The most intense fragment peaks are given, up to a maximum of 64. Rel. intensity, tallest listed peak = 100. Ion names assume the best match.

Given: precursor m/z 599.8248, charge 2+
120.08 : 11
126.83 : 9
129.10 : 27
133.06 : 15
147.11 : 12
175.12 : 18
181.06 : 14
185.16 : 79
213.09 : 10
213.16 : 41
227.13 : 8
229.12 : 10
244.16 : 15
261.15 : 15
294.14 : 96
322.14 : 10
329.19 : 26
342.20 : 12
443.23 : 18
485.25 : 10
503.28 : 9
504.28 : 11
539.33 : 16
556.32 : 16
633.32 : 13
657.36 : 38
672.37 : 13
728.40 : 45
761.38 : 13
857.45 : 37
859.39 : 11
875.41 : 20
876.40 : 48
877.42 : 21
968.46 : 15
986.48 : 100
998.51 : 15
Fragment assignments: y1 +R = 175.12, y3 +PG = 329.19, y4 +N = 443.23, y5 +L = 556.32, y6 +T = 657.36, y7 +A = 728.40, y8 +E = 857.45, y9 +E = 986.48, b2 +VI = 213.16, b3 +E = 342.20, y9-H2O = 968.46, a2 = 185.16
Sequence: VIEEATLNPGR
Confidence: confident
Mods: none
Precursor error: -0.3 ppm
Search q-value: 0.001
Specificity: one end was not made by the enzyme
Order not shown by the fragments: V1-I2, P9-G10

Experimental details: Proteolysis was carried out with trypsin. Acquisition: HCD on Orbitrap Exploris 480.